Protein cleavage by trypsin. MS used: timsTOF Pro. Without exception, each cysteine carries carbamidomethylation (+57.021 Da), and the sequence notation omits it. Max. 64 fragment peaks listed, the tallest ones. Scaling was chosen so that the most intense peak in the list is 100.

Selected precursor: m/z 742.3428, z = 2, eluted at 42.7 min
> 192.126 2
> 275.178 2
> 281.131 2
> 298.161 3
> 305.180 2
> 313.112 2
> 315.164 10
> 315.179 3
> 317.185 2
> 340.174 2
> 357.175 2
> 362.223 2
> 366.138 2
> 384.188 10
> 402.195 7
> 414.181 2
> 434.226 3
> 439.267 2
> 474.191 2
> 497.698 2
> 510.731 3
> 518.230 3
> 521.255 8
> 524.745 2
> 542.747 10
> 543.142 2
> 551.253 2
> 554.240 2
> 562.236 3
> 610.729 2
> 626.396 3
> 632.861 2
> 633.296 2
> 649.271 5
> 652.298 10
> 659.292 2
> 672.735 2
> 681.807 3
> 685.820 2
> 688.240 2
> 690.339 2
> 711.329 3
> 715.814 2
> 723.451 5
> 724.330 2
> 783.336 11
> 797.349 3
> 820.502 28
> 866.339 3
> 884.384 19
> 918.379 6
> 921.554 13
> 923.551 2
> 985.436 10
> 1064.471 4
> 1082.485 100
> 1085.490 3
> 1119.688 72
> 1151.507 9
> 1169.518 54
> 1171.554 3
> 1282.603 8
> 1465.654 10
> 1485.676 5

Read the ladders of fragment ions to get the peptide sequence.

Taking the precursor at m/z 742.3428 with its charge of 2+, we get a neutral mass of 1482.671 Da.

The y series is read from the C-terminus and starts from water plus a proton (19.018):
y? 305.180: +286.162 = a gap, not read here
y? 434.226: +129.046 = E
y? 521.255: +87.029 = S
y? 652.298: +131.043 = M
y? 783.336: +131.038 = M
y? 884.384: +101.048 = T
y? 985.436: +101.052 = T
y? 1082.485: +97.049 = P
y? 1169.518: +87.033 = S
y? 1282.603: +113.085 = L/I
From the last y ion up to MH+: 201.08 = perhaps N + S (order unknown)

b series, read from the N-terminus, beginning at a proton (1.007):
b? 315.164: +314.157 = perhaps K + W, or Q + W (order unknown)
b? 402.195: +87.031 = S

That gives [201.08 Da]LSPTTMMSE[286.162 Da]; these steps do not settle the rest. Leu and Ile weigh the same, so both are written L.

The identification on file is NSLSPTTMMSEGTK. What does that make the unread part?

Gap 201.08 -> NS (201.075)
Gap 286.162 -> GTK (286.164)
The whole peptide comes to 1482.669 Da, against 1482.671 measured.

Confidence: very strong
Ions assigned: {"305.180": "y_3", "315.164": "b_3", "384.188": "b_4-18", "402.195": "b_4", "434.226": "y_4", "521.255": "y_5", "562.236": "PTTMM internal", "633.296": "y_12-17^2", "649.271": "PTTMMS internal", "652.298": "y_6", "783.336": "y_7", "884.384": "y_8", "985.436": "y_9", "1064.471": "y_10-18", "1082.485": "y_10", "1151.507": "y_11-18", "1169.518": "y_11", "1282.603": "y_12"}